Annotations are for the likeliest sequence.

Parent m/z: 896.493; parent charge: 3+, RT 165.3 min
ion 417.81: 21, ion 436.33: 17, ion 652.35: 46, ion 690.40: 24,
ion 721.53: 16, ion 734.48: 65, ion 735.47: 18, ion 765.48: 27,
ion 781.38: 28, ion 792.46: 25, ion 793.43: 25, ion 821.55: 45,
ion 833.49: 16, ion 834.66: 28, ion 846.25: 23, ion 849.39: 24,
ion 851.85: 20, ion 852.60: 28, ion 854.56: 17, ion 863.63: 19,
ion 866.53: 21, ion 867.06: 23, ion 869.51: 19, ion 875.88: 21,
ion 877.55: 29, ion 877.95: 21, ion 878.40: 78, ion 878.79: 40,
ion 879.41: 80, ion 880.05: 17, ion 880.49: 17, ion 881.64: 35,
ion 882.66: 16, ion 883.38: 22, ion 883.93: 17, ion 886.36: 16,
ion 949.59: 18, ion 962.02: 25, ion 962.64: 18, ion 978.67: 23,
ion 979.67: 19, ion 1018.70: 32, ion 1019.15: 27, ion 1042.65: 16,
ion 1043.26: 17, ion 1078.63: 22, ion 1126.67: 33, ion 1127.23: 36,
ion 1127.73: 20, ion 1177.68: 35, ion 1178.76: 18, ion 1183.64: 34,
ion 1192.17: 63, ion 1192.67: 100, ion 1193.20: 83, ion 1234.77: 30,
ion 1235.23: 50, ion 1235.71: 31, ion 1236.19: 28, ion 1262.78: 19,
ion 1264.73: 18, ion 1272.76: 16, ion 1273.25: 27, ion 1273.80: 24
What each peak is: 721.53 -> y3 +NK(itraq8)R | 834.66 -> y4 +I | 417.81 -> y4^2 | 949.59 -> y5 +D | 1078.63 -> y6 +E | 1177.68 -> y7 +V | 846.25 -> y12^2 | 962.02 -> y14^2 +MT | 1018.70 -> y15^2 +I | 436.33 -> b1 +(itraq8)-M | 652.35 -> b3 +TD | 765.48 -> b4 +I | 1183.64 -> b8 | 1273.80 -> y8-NH3 | 690.40 -> b10-H2O^2 | 1126.67 -> y17^2 or b7 | 1178.76 -> y7+i
Peptide call: (itraq8)-MTDIMTEGITIVEDINK(itraq8)R (99%)
Formula: C101[13C]14H199N29[15N]2O37S2 | Explained intensity: 24% | Organism: Mus musculus | Order taken from the database: T2-D3, M5-T6, E7-G8, I9-I11, N16-R18

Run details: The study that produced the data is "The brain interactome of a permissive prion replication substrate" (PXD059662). Source species: Mus musculus. Conditions of this sample: material: brain; treatment: in vivo formaldehyde crosslinking (transcardiac perfusion); extract: anti-PrP immunoprecipitation eluate (HuM-D18 Fab), tryptic peptides. Proteolytic enzyme: trypsin. Instrument: Orbitrap Fusion (fragmentation by CID). The fragment scans are low resolution (about ±0.5 m/z).